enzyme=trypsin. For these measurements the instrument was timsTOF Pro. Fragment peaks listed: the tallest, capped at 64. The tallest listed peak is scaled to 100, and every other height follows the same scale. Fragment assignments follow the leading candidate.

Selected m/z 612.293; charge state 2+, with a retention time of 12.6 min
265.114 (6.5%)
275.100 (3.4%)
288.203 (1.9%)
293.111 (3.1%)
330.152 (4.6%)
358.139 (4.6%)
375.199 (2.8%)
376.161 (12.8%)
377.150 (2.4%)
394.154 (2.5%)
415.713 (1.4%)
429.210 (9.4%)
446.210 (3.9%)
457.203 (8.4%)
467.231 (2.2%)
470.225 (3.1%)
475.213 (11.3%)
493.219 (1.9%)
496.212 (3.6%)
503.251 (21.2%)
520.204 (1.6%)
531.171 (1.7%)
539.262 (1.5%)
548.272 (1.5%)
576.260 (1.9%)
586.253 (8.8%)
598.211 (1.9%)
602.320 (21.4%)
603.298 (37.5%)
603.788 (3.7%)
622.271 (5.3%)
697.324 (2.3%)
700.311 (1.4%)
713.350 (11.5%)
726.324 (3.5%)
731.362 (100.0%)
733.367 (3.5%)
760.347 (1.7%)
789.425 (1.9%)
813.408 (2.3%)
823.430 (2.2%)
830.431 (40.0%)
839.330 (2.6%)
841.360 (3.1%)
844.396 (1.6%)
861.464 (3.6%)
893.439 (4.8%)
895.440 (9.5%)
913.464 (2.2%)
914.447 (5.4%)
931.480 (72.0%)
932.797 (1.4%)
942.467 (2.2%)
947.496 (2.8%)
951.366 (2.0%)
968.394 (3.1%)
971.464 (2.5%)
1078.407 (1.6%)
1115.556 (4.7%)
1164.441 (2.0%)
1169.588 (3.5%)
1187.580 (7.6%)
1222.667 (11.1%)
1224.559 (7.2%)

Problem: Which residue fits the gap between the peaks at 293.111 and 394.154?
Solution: The spacing of 101.043 matches threonine (T), whose residue mass is 101.048.

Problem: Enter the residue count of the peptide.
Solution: 11 residues in total.

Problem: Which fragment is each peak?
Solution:
ion	m/z
y4	375.199
y5	503.251
y6	602.320
y7	731.362
y8	830.431
y8^2	415.713
y9	931.480
b2	293.111
b3	394.154
b4	493.219
b5	622.271
y7-18	713.350
y8-17	813.408
y9-18	913.464
y9-17	914.447
y10-17^2	539.262
b2-18	275.100
b4-18	475.213
a2	265.114
precursor-18^2	603.298
precursor-17^2	603.788

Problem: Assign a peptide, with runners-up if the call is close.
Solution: EYTVEVQNGGK 0.99

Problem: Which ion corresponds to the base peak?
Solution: m/z 731.362, ion y7, the last 7 residues (EVQNGGK), charge 1+.

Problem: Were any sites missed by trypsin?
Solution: No missed cleavages.

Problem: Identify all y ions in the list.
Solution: y4, y5, y6, y7, y8 and y9.